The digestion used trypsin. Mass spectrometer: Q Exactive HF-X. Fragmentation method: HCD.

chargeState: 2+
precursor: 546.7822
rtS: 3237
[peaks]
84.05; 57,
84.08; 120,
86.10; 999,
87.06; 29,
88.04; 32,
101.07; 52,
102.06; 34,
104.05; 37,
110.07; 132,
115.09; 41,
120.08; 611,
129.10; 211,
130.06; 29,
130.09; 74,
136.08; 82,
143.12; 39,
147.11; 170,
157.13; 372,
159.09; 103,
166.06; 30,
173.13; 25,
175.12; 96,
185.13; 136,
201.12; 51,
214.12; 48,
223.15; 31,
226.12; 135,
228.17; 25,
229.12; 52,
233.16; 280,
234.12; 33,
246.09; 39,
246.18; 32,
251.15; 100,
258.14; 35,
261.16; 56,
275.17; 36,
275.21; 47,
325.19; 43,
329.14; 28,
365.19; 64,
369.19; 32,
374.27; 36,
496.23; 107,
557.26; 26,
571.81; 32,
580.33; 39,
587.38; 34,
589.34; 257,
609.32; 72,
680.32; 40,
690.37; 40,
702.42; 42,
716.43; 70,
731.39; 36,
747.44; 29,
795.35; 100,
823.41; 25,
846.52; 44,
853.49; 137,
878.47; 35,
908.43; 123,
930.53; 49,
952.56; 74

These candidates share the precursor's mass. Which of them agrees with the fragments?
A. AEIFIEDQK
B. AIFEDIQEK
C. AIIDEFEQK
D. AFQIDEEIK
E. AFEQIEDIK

It's C: AIIDEFEQK. Count of matched b and y ions: 2 for A, 3 for B, 6 for C, 1 for D and 1 for E.

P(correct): 0.99
Fragment matches: 86.10 -> imm(L/I); 120.08 -> imm(F); 157.13 -> a2; 129.10 -> y1-H2O; 147.11 -> y1; 185.13 -> b2; 908.43 -> y7; 84.08 -> imm(K-NH3); 795.35 -> y6; 130.09 -> y1-NH3; 84.05 -> imm(E-H2O); 229.12 -> int. ID; 101.07 -> imm(Q); 201.12 -> int. ID-CO; 680.32 -> y5; 275.17 -> y2; 258.14 -> y2-NH3; 102.06 -> imm(E); 88.04 -> imm(D)